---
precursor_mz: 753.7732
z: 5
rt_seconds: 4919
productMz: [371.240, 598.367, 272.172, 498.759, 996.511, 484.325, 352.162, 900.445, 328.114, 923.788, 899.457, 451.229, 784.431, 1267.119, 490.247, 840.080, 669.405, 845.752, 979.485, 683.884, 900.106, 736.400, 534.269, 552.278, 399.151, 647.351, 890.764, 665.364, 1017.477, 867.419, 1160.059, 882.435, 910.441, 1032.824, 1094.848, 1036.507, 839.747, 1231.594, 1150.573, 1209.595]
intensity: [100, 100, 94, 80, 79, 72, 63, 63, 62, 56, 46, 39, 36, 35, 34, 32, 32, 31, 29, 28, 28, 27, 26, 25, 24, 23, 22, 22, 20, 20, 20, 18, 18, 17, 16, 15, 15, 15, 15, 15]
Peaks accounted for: no ion series assigned
ID: not identified

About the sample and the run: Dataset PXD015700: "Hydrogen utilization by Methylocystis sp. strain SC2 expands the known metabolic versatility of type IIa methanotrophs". The material is from Methylocystis hydrogenophila. Sample conditions: strain: SC2; material: cells. The proteins underwent trypsin digestion. Instrument | Q Exactive.